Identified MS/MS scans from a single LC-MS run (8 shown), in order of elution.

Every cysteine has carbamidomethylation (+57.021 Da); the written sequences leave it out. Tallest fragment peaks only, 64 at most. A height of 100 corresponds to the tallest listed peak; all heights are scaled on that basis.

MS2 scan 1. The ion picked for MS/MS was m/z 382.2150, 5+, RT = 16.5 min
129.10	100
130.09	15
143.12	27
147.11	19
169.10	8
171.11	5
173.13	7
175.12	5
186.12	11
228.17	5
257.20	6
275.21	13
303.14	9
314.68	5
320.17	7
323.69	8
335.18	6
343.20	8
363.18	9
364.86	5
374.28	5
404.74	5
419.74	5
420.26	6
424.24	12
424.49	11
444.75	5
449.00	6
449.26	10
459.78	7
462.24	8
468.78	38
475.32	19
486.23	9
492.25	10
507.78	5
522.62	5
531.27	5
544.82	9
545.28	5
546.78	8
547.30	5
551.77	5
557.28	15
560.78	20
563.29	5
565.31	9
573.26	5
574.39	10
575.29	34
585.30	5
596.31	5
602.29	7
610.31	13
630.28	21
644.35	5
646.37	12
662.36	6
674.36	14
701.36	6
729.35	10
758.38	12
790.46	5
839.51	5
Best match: (+43.01)-AVAREESGKPGAHVTVKK 99%
Molecular formula: C81H139N27O26; Precursor error: +0.1 ppm; Protein's organism: Homo sapiens; Observed mass: 1906.039 Da; Order taken from the database: A1-V2, A3-K9, G11-H13
Fragment matches: 129.10 y1-H2O; 130.09 y1-NH3; 147.11 y1; 186.12 a2; 257.20 y2-H2O; 275.21 y2; 363.18 PGAH internal; 374.28 y3; 420.26 y8^2; 459.78 y9-H2O^2; 462.24 PGAHV internal; 468.78 y9^2; 475.32 y4; 486.23 AREE internal; 563.29 PGAHVT internal; 565.31 y16^3; 574.39 y5; 758.38 b15-H2O^2; 839.51 y8

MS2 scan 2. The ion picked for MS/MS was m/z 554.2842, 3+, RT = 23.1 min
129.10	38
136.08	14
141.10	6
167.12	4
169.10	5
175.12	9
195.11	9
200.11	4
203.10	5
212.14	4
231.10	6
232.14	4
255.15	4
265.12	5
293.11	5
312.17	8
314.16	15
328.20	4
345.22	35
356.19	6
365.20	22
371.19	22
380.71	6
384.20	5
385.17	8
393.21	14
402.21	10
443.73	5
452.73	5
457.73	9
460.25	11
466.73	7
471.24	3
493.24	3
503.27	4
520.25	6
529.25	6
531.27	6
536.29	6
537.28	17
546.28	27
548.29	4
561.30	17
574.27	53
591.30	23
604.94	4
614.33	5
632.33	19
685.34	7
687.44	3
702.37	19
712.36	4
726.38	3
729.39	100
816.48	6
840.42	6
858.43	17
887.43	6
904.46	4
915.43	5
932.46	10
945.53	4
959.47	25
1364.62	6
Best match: (+43.01)-RGGPYKTEPATDLGR 99%
Molecular formula: C70H113N23O24; Precursor error: -1.3 ppm; Protein's organism: Homo sapiens; Observed mass: 1659.831 Da; Order taken from the database: P4-Y5
Fragment matches: 136.08 imm Y; 141.10 PA-CO internal; 169.10 PA internal; 175.12 y1; 200.11 b1; 203.10 TE-CO internal; 231.10 TE internal; 232.14 y2; 314.16 b3; 328.20 y3-NH3; 345.22 y3; 356.19 y7-H2O^2; 365.20 y7^2; 385.17 PATD internal; 402.21 b7^2; 457.73 b8-H2O^2; 460.25 y4; 466.73 b8^2; 471.24 y9-H2O^2; 546.28 a5; 561.30 y5; 574.27 b5; 614.33 y6-H2O; 632.33 y6; 685.34 b6-NH3; 702.37 b6; 712.36 y7-NH3; 729.39 y7; 840.42 y8-H2O; 858.43 y8; 904.46 a8; 915.43 b8-NH3; 932.46 b8; 959.47 y9

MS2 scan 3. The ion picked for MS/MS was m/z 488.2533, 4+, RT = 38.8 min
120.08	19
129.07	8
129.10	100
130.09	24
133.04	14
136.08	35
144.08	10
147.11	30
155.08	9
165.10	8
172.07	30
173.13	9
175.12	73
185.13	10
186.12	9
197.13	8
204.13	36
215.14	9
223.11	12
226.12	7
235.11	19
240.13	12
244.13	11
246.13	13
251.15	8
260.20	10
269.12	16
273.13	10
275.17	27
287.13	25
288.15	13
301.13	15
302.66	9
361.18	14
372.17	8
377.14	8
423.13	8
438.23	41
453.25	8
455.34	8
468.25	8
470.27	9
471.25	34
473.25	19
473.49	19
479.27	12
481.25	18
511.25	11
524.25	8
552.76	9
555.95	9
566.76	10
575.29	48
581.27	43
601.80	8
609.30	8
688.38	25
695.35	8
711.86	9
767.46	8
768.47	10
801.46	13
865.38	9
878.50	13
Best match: (+43.01)-QLKDKADFCIIHYAGK 99%
Molecular formula: C87H136N24O25S; Precursor error: +0.6 ppm; Observed mass: 1948.984 Da; Order taken from the database: K3-D4, K5-F8
Fragment matches: 120.08 imm F; 129.10 y1-H2O; 130.09 y1-NH3; 133.04 imm C(cam); 136.08 imm Y; 144.08 a1; 147.11 y1; 172.07 b1; 186.12 y2-H2O; 204.13 y2; 275.17 y3; 288.15 y5^2; 372.17 HYA internal; 423.13 DFC internal; 438.23 y4; 481.25 y8^2; 511.25 b4-NH3; 555.95 y14^3; 566.76 b9-NH3^2; 575.29 y5; 688.38 y6; 711.86 y12^2; 801.46 y7

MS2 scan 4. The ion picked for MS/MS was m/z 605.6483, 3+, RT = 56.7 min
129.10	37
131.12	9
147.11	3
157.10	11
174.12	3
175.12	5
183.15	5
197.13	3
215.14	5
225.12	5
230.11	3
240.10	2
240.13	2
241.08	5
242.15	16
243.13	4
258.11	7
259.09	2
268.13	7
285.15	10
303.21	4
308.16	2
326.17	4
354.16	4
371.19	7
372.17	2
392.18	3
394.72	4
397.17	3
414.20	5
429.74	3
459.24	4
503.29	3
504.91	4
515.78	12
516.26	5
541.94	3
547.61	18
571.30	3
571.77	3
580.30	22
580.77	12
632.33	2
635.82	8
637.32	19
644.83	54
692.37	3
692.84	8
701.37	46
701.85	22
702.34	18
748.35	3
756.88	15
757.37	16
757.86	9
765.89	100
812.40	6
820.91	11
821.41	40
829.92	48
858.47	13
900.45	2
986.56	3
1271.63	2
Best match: (+43.01)-LQEIEELEREAERK 99%
Molecular formula: C75H127N23O29; Precursor error: +3.3 ppm; Protein's organism: Homo sapiens; Observed mass: 1813.923 Da; Order taken from the database: A11-E12
Fragment matches: 129.10 a1; 147.11 y1; 157.10 b1; 215.14 EI-CO internal; 225.12 EI-H2O internal; 230.11 QE-CO internal; 240.10 QE-H2O internal; 241.08 EE-H2O internal; 243.13 EI internal; 258.11 QE internal; 259.09 EE internal; 268.13 b2-NH3; 285.15 b2; 303.21 y2; 308.16 y5-NH3^2; 354.16 EIE-H2O internal; 371.19 QEI internal; 372.17 EIE internal; 394.72 y6^2; 397.17 b3-NH3; 414.20 b3; 459.24 y7^2; 503.29 y4; 515.78 y8^2; 571.30 y9-H2O^2; 580.30 y9^2; 632.33 y5; 635.82 y10-H2O^2; 644.83 y10^2; 692.37 y11-H2O^2; 701.37 y11^2; 756.88 y12-H2O^2; 757.37 y12-NH3^2; 765.89 y12^2; 820.91 y13-H2O^2; 821.41 y13-NH3^2; 829.92 y13^2; 900.45 y7-NH3; 1271.63 y10-NH3

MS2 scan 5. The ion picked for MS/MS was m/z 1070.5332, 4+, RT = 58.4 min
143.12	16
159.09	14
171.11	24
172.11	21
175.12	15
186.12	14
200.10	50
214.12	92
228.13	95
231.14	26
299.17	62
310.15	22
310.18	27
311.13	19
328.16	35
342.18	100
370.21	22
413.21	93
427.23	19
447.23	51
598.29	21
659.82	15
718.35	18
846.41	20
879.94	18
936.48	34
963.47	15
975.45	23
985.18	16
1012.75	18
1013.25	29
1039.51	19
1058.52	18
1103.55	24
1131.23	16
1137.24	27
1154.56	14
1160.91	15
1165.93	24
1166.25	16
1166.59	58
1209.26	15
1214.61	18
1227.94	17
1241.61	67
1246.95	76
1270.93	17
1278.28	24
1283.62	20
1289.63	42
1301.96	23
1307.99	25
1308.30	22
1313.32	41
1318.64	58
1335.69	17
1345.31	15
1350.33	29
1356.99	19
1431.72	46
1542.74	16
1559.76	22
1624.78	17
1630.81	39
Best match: (+43.01)-AVQAQGGESQQEAQRLQAQLNELQAQLSQKEQAAEHYK 90%
Molecular formula: C178H288N58O65; Precursor error: +0.5 ppm; Protein's organism: Homo sapiens; Observed mass: 4278.104 Da; Order taken from the database: A1-V2, G7-E8, S9-E22, S28-Q29, A33-E35, Y37-K38
Fragment matches: 172.11 QA-CO internal; 186.12 a2; 200.10 QA internal; 214.12 b2; 228.13 VQ internal; 299.17 VQA internal; 310.18 y2; 328.16 QAQ internal; 342.18 b3; 413.21 b4; 427.23 VQAQ internal; 447.23 y3; 598.29 b6; 659.82 y11^2; 718.35 y6; 846.41 y7; 879.94 y15^2; 936.48 y16^2; 975.45 y8; 1103.55 y9; 1165.93 y30^3; 1227.94 y32^3; 1246.95 y33^3; 1278.28 b35^3; 1289.63 y34^3; 1313.32 y35^3; 1318.64 y11; 1431.72 y12; 1542.74 y13-NH3; 1559.76 y13; 1630.81 y14

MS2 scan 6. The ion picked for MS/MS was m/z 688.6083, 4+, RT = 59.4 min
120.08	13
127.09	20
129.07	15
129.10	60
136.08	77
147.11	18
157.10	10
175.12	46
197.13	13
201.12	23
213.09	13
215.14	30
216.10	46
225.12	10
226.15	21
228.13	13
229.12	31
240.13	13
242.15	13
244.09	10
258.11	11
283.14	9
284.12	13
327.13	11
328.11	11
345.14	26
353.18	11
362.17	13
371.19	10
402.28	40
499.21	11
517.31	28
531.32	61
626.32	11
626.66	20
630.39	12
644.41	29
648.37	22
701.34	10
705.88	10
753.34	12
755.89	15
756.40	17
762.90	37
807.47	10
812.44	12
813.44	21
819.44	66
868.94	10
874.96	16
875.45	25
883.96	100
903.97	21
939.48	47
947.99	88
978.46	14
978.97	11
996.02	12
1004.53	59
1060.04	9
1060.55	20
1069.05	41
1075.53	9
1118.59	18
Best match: TNEK(+43.01)VELQELNDRFANYIEKVR 85%; or (+43.01)-TNEKVELQELNDRFANYIEKVR 10%
The site of the modification is ambiguous.
Molecular formula: C119H191N35O40; Precursor error: +1.9 ppm; Protein's organism: Homo sapiens; Observed mass: 2750.404 Da; Order taken from the database: T1-N2, R13-N16, K20-V21
Fragment matches (top candidate): 120.08 imm F; 136.08 imm Y; 175.12 y1; 201.12 VE-CO internal; 216.10 b2; 228.13 LN internal; 229.12 VE internal; 242.15 LQ internal; 244.09 NE internal; 258.11 QE internal; 327.13 b3-H2O; 328.11 b3-NH3; 345.14 b3; 353.18 ELQ-H2O internal; 371.19 ELQ internal; 402.28 y3; 499.21 b4-NH3; 531.32 y4; 644.41 y5; 648.37 y10^2; 705.88 y11^2; 762.90 y12^2; 807.47 y6; 819.44 y13^2; 874.96 y14-H2O^2; 875.45 y14-NH3^2; 883.96 y14^2; 939.48 y15-NH3^2; 947.99 y15^2; 996.02 y16-NH3^2; 1004.53 y16^2; 1060.04 y17-H2O^2; 1069.05 y17^2; 1118.59 y18^2

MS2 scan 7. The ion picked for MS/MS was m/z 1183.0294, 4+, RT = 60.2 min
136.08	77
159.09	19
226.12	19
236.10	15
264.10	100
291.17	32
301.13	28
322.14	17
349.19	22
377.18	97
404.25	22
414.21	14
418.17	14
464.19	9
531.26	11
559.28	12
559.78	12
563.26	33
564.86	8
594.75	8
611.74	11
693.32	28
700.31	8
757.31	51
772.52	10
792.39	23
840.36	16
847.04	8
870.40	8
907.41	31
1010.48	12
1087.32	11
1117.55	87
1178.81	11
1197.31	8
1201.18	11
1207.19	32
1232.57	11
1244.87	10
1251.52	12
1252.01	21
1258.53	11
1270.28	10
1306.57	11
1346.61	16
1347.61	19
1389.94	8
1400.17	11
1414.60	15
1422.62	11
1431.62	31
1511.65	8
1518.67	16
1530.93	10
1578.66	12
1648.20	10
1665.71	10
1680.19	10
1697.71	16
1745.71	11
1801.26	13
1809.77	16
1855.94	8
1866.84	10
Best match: (+43.01)-GYIWNYGTLPQTWEDPHEKDKSTNCFGDNDPIDVCEIGSK 90%
Molecular formula: C206H298N54O71S2; Precursor error: +1.6 ppm; Protein's organism: Homo sapiens; Observed mass: 4728.088 Da; Order taken from the database: G1-Y2, N5-Y6, G7-L9, P10-D15, P16-F26, G27-D28, P31-I32, C35-E36, G38-K40
Fragment matches: 136.08 imm Y; 159.09 imm W; 226.12 PQ internal; 236.10 a2; 264.10 b2; 291.17 y3; 301.13 WN internal; 322.14 YGT internal; 349.19 a3; 377.18 b3; 404.25 y4; 414.21 IWN internal; 464.19 WNY internal; 559.28 y10^2; 559.78 y10^2 isotope; 563.26 b4; 693.32 y6; 757.31 PQTWED internal; 792.39 y7; 840.36 b6; 907.41 y8; 1117.55 y10; 1232.57 y11; 1346.61 y12; 1347.61 y12 isotope; 1422.62 y25-H2O^2; 1431.62 y25^2; 1518.67 y14; 1801.26 y31-NH3^2; 1809.77 y31^2

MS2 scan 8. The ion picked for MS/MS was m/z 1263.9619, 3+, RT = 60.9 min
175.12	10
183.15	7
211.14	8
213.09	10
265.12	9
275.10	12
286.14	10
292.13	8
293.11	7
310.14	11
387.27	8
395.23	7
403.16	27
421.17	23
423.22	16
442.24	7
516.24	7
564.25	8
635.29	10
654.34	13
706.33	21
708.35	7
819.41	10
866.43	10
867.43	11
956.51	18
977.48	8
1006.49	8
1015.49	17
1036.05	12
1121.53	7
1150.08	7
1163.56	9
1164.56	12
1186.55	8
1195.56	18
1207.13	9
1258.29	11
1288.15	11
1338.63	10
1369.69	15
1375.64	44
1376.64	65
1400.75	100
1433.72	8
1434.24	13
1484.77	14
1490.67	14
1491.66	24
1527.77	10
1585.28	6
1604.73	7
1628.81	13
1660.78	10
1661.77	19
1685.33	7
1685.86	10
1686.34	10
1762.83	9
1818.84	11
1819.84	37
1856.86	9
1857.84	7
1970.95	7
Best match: EYQLSDSTKYYLNDLDRVADPAYLPTQQDVLR 90%
Molecular formula: C168H257N43O57; Precursor error: +2.8 ppm; Protein's organism: Homo sapiens; Observed mass: 3788.864 Da; Order taken from the database: E1-Y2, S7-T8, Y11-L12, N13-R17, V18-D20, P21-L24, P25-D29, V30-L31
Fragment matches: 175.12 y1; 265.12 a2; 275.10 b2-H2O; 286.14 VAD internal; 293.11 b2; 387.27 y3; 403.16 b3-H2O; 421.17 b3; 442.24 DRVA internal; 516.24 b4-H2O; 956.51 y8; 1150.08 y20^2; 1186.55 b20-H2O^2; 1195.56 b20^2; 1258.29 prec-NH3^3; 1288.15 y22^2; 1369.69 y23^2; 1400.75 y12; 1433.72 y24^2; 1527.77 y26^2; 1585.28 y27^2; 1628.81 y28^2; 1685.33 y29^2; 1685.86 y15

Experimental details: Source organism: Homo sapiens. The sample: clinical group: histologically normal; time: fetal; material: testis; extract: basic reversed-phase peptide fractionation; method: basic reversed-phase fractionation, LTQ Orbitrap Elite; fraction: 09. For digestion, trypsin was used. Fragment ions were generated by HCD.